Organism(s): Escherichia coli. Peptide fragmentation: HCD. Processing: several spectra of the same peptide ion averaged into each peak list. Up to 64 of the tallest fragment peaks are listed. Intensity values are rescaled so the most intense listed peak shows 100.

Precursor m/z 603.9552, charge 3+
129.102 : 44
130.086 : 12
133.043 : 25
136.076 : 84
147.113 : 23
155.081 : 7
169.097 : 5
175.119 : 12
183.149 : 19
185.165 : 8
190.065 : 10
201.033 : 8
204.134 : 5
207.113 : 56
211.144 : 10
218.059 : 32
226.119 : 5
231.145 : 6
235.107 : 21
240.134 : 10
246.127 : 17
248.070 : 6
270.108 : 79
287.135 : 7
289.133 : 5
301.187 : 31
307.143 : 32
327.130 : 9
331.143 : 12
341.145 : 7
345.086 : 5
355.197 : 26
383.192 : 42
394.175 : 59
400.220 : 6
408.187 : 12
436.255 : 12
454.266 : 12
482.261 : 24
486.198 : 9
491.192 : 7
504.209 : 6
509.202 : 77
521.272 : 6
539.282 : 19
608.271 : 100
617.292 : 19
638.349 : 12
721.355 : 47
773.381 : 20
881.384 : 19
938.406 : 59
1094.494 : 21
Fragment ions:
y(5) 608.27
Y immonium 136.08
int(PGD) 270.11
y(4) 509.20
y(3) 394.18
y(8) 938.41
a(2) 207.11
y(6) 721.36
y(1)-H2O 129.10
int(PGDL) 383.19
y(2) 307.14
int(GC(cam)) 218.06
C(cam) immonium 133.04
int(PGDLV) 482.26
y(1) 147.11
y(10) 1094.49
b(2) 235.11
b(8) 773.38
int(PGDLVG) 539.28
b(6) 617.29
y(7) 881.38
int(GC(cam)I) 331.14
y(1)-NH3 130.09
int(GC(cam)-CO) 190.07
b(5)-H2O 486.20
y(4)-H2O 491.19
int(APGD) 341.15
int(PG) 155.08
int(SC(cam)) 248.07
b(5) 504.21
int(AP) 169.10
y(2)-H2O 289.13
int(APG) 226.12
Best hit: YAPGDLVGVGC(cam)IVDSC(cam)K - very high, 99%
Modified residues: carbamidomethylation on C11 and carbamidomethylation on C16
Molecular formula: C77H124N20O26S2
Share of listed intensity explained: 81%
Backbone bonds with an ion: 13 of 16
Source protein: Aldehyde reductase YahK (yahK, P75691)
Protein positions: 78-94
Species: Escherichia coli
Order not fixed by the main ion series: Y1-A2, P3-D5